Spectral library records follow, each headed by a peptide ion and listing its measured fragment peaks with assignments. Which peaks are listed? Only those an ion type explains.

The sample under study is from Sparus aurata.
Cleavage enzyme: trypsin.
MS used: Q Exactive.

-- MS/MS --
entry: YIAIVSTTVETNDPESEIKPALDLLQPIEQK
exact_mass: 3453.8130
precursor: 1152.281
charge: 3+
|Ion m/z|Abund|label|
|---|---|---|
|242.149|503|int(LQ)|
|249.159|5449|a2|
|257.160|511|y2-H2O|
|258.144|605|y2-NH3|
|275.171|835|y2|
|277.154|6171|b2|
|284.196|1021|int(AIV)|
|298.212|733|int(IAI)|
|339.202|570|int(LQP)|
|340.186|726|int(PIE)|
|348.191|9999|b3|
|386.202|1022|y3-H2O|
|404.213|833|y3|
|433.280|2475|a4|
|461.274|2707|b4|
|468.245|735|int(QPIE)|
|532.349|556|a5|
|556.261|590|int(PESEI)|
|560.343|901|b5|
|614.349|7714|y5|
|684.354|630|int(PESEIK)|
|725.378|1146|y6-NH3|
|742.404|1100|y6|
|746.938|587|y13 2+|
|968.573|1620|y8|
|1024.566|2851|y18 2+|
|1083.598|640|y9|
|1139.097|521|y20 2+|
|1189.622|1069|y21 2+|
|1245.641|672|y22-NH3 2+|
|1254.143|1362|y22 2+|
|1303.678|1122|y23 2+|
|1354.197|1339|y24 2+|
|1364.777|4533|y12|
|1404.725|758|y25 2+|
|1439.724|609|y26-NH3 2+|
|1448.242|2683|y26 2+|
|1489.269|552|y27-NH3 2+|
|1492.872|1575|y13|
|1497.778|2544|y27 2+|
|1589.839|556|y29 2+|
|1605.954|691|y14|
|2048.126|1616|y18|
Match confidence: 0.99

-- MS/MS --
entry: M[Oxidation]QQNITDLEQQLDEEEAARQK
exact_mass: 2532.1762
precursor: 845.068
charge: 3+
|Ion m/z|Abund|label|
|---|---|---|
|200.138|1673|int(NI-CO)|
|201.122|2125|int(DL-CO)|
|212.102|2023|b2-CH4SO|
|215.138|1582|int(IT)|
|217.081|1321|int(TD)|
|228.133|1322|int(NI)|
|229.117|2002|int(DL)|
|240.097|2400|int(EQ-H2O)|
|243.107|1204|int(QN)|
|243.133|1152|int(LE)|
|257.124|1316|int(QQ)|
|258.089|1049|b2-H2O|
|258.107|1926|int(EQ)|
|258.143|2062|y2-NH3|
|259.073|2418|b2-NH3|
|259.091|1050|int(EE)|
|276.100|6293|b2|
|330.164|1621|int(ITD)|
|404.159|3071|b3|
|431.270|1188|y3|
|444.208|1323|int(NITD)|
|459.206|1274|int(TDLE)|
|502.308|2053|y4|
|518.201|2385|b4|
|573.345|2951|y5|
|594.792|1462|y10 2+|
|631.284|2175|b5|
|702.388|3194|y6|
|714.344|2804|y12-NH3 2+|
|722.854|1240|y12 2+|
|787.375|1987|y13 2+|
|831.427|2520|y7|
|847.356|2440|b7|
|892.912|1362|y15-NH3 2+|
|901.427|2829|y15 2+|
|942.459|1476|y8-H2O|
|943.443|2761|y8-NH3|
|951.951|9999|y16 2+|
|960.471|5912|y8|
|1008.497|3479|y17 2+|
|1057.487|1957|y9-H2O|
|1065.515|4967|y18 2+|
|1075.498|8203|y9|
|1089.480|1036|b9|
|1121.033|4349|y19-NH3 2+|
|1129.547|3369|y19 2+|
|1188.582|6683|y10|
|1298.632|1102|y11-H2O|
|1299.607|1265|y11-NH3|
|1316.636|1706|y11|
|1317.634|2666|y11 isotope|
|1427.665|1201|y12-NH3|
|1444.694|2188|y12|
|1573.727|1976|b13|
|1686.815|1080|y14|
Match confidence: 0.99

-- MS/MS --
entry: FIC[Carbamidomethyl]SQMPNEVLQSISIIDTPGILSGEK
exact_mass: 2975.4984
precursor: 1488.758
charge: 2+
|Ion m/z|Abund|label|
|---|---|---|
|233.164|1082|a2|
|258.144|751|y2-H2O|
|261.155|2125|b2|
|330.164|615|int(IDT)|
|333.175|1059|y3|
|341.143|1628|int(PNE)|
|358.117|901|int(C[Carbamidomethyl]SQ-H2O)|
|376.126|2834|int(C[Carbamidomethyl]SQ)|
|420.207|2323|y4|
|421.186|1391|b3|
|440.212|2568|int(PNEV)|
|507.168|790|int(C[Carbamidomethyl]SQM)|
|508.218|806|b4|
|533.287|2976|y5|
|553.295|1252|int(PNEVL)|
|636.278|1877|b5|
|681.354|1614|int(PNEVLQ)|
|767.315|2768|b6|
|800.447|9999|y8|
|901.491|6542|y9|
|1016.522|4238|y10|
|1129.603|5283|y11|
|1130.602|5883|y11 isotope|
|1206.526|1216|b10|
|1242.674|1120|y12|
|1329.721|6064|y13|
|1442.802|1443|y14|
|1529.828|3076|y15|
|1640.872|942|y16-NH3|
|1657.883|1404|y16|
|1717.797|996|b15-NH3|
|1770.977|2082|y17|
|2210.184|4050|y21|
Match confidence: 0.99